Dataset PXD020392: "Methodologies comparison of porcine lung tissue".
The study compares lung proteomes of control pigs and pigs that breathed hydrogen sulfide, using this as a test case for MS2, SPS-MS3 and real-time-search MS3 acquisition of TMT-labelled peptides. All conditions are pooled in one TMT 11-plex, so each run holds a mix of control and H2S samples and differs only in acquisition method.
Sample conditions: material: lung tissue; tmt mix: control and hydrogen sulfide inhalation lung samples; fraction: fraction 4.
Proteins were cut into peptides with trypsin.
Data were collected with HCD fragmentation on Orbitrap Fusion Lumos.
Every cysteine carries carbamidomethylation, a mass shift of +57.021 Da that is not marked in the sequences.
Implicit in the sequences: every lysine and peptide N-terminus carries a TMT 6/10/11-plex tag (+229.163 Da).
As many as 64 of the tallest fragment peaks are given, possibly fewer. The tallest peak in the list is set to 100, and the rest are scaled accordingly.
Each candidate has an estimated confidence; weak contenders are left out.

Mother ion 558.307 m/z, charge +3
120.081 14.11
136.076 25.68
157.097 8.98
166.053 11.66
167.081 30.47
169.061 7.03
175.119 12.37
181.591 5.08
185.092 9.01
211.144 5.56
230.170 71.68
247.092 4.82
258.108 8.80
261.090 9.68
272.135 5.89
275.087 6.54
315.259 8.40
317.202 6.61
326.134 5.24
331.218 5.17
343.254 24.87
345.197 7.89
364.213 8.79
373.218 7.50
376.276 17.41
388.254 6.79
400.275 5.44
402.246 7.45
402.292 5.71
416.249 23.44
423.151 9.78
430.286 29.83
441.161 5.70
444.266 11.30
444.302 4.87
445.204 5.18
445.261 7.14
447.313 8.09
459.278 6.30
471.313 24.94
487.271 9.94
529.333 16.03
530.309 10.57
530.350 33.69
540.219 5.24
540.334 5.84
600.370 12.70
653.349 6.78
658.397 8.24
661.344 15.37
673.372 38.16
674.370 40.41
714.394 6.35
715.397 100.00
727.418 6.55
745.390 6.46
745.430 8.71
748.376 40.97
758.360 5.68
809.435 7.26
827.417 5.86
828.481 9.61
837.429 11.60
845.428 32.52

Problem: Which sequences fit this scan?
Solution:
- WIADLPSMQLNR: 0.99

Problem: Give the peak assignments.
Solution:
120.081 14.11 ?
136.076 25.68 ?
157.097 8.98 ?
166.053 11.66 ?
167.081 30.47 ?
169.061 7.03 ?
175.119 12.37 y1
181.591 5.08 ?
185.092 9.01 ?
211.144 5.56 ?
230.170 71.68 tag ion
247.092 4.82 ?
258.108 8.80 ?
261.090 9.68 ?
272.135 5.89 y2-NH3
275.087 6.54 ?
315.259 8.40 ?
317.202 6.61 ?
326.134 5.24 ?
331.218 5.17 ?
343.254 24.87 ?
345.197 7.89 ?
364.213 8.79 ?
373.218 7.50 ?
376.276 17.41 ?
388.254 6.79 a1
400.275 5.44 ?
402.246 7.45 y3
402.292 5.71 ?
416.249 23.44 b1
423.151 9.78 ?
430.286 29.83 ?
441.161 5.70 ?
444.266 11.30 ?
444.302 4.87 ?
445.204 5.18 ?
445.261 7.14 ?
447.313 8.09 ?
459.278 6.30 ?
471.313 24.94 ?
487.271 9.94 ?
529.333 16.03 b2
530.309 10.57 y4
530.350 33.69 ?
540.219 5.24 ?
540.334 5.84 ?
600.370 12.70 b3
653.349 6.78 ?
658.397 8.24 ?
661.344 15.37 y5
673.372 38.16 ?
674.370 40.41 ?
714.394 6.35 ?
715.397 100.00 b4
727.418 6.55 ?
745.390 6.46 ?
745.430 8.71 ?
748.376 40.97 y6
758.360 5.68 ?
809.435 7.26 ?
827.417 5.86 y7-H2O
828.481 9.61 b5
837.429 11.60 ?
845.428 32.52 y7

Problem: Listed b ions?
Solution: b1, b2, b3, b4 and b5.

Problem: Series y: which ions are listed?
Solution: y1, y3, y4, y5, y6 and y7.

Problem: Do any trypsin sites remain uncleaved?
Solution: None were missed.